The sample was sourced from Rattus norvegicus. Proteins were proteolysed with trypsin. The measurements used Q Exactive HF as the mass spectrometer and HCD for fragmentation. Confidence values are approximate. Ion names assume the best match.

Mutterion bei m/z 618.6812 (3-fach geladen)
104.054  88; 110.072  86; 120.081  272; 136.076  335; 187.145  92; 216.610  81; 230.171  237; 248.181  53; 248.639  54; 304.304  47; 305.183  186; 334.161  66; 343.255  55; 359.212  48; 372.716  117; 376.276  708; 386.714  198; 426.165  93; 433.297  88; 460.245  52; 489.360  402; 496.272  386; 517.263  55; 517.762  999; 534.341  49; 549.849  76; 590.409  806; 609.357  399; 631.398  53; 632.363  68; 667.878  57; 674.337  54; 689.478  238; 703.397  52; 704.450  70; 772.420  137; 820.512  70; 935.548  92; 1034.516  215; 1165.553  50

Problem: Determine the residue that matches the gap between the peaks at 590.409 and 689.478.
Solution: The separation is 99.069, consistent with valine (V) at residue mass 99.068.

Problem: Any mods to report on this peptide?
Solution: The answer is yes: a TMT 6/10/11-plex tag on the N-terminus and a TMT 6/10/11-plex tag on K11.

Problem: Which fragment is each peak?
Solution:
y1 +K(+229.16): 376.276
y2 +I: 489.360
y3 +T: 590.409
y4 +V: 689.478
y5 +M: 820.512
y6 +D: 935.548
b1 +(+229.16)-E: 359.212
b2 +H: 496.272
b2^2+: 248.639
b3 +L: 609.357
b3^2+: 305.183
b4 +Y: 772.420
b4^2+: 386.714
b5^2+ +F: 460.245
b6 +D: 1034.516
b6^2+: 517.762
b7 +M: 1165.553
b9-H2O^2+: 674.337
YFD internal: 426.165
immonium M: 104.054
immonium H: 110.072
immonium F: 120.081
immonium Y: 136.076
intact tag: 230.171

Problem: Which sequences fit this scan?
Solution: (+229.16)-EHLYFDMVTIK(+229.16)
Confidence in the match: 99%
Other candidates: none close

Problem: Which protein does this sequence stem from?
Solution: Nodal modulator 1 (Nomo1, D3ZSA9), residues 374 to 384.